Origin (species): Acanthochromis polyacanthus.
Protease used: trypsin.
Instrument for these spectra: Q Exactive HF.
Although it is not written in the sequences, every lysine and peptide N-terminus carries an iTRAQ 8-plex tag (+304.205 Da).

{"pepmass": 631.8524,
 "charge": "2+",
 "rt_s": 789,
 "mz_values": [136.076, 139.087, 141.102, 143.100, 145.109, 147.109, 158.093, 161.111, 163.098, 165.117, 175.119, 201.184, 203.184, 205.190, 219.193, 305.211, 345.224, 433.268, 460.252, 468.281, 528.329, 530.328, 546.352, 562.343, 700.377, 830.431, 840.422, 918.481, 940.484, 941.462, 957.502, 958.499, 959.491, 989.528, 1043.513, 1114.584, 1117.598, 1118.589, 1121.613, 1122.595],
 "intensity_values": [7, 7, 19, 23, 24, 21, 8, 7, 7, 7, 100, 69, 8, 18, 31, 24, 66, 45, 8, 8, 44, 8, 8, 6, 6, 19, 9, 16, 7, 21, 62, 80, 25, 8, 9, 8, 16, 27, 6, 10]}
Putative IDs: {"QLQEDAVR": "secure"}
Mods: only the fixed ones
Formula: C46[13C]7H91N16[15N]O18
Theoretical neutral mass: 1261.6933 Da
Error: -2.4 ppm
Matched intensity: 33%
Bonds covered: 6 of 7
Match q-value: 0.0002
Observed mass: 1261.690 Da
Assigned peaks: {"175.119": "y1+", "345.224": "y3+", "433.268": "b1+", "305.211": "cleaved tag", "830.431": "y7+", "918.481": "b5+", "546.352": "b2+", "158.093": "y1-NH3+", "460.252": "y4+", "989.528": "b6+"}